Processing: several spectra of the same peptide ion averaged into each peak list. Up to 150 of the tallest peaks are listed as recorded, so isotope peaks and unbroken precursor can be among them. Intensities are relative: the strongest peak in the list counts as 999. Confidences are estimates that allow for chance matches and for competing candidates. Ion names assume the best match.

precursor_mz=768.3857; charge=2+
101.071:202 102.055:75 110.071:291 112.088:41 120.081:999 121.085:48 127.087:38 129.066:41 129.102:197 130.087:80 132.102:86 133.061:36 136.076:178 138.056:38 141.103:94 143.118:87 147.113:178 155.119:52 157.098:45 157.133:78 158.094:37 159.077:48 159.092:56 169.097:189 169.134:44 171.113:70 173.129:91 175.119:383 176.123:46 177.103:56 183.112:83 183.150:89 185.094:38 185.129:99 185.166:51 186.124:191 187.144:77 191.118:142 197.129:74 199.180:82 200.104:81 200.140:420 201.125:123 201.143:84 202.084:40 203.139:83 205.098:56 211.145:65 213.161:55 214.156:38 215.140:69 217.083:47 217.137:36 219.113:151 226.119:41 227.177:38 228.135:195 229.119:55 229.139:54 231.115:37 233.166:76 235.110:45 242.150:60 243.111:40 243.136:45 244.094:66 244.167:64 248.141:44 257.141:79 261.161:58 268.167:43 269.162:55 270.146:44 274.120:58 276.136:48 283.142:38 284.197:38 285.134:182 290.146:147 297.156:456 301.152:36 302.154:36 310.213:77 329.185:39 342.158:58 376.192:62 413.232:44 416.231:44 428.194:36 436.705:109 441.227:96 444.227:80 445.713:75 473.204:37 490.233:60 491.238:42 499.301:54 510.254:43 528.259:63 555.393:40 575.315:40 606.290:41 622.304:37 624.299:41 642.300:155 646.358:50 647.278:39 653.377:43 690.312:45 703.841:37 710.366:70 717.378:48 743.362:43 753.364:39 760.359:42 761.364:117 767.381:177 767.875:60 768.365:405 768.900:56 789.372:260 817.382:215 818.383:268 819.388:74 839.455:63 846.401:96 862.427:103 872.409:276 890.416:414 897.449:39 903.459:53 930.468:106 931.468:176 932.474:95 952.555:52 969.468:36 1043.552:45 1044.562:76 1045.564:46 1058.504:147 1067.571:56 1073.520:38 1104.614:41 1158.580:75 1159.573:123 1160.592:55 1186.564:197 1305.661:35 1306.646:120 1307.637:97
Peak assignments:
m/z 101.071: immonium Q
m/z 110.071: immonium H
m/z 120.081: immonium F
m/z 121.085: immonium F 13C
m/z 132.102: y1
m/z 185.129: y2-H2O
m/z 203.139: y2
m/z 257.141: a2
m/z 270.146: int TPA
m/z 283.142: int VSN-H2O
m/z 285.134: b2
m/z 297.156: int PAQ
m/z 301.152: int VSN
m/z 342.158: b3
m/z 413.232: a4
m/z 436.705: b8-H2O(2+)
m/z 441.227: b4
m/z 444.227: int PAQF
m/z 445.713: b8(2+)
m/z 528.259: b5
m/z 642.300: b6
m/z 646.358: y6
m/z 761.364: a7
m/z 789.372: b7
m/z 862.427: a8
m/z 872.409: b8-H2O
m/z 890.416: b8
m/z 969.468: b9-H2O
m/z 1058.504: b10
m/z 1158.580: a11
m/z 1186.564: b11
Sequences that fit:
1. HFGVSNFTPAQFAL | 99%
Backbone bonds with an ion: 11 of 13 | From protein: Oxidoreductase YdhF (ydhF, P76187) | Location: 154-167

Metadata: Species: Escherichia coli. Acquired with HCD fragmentation.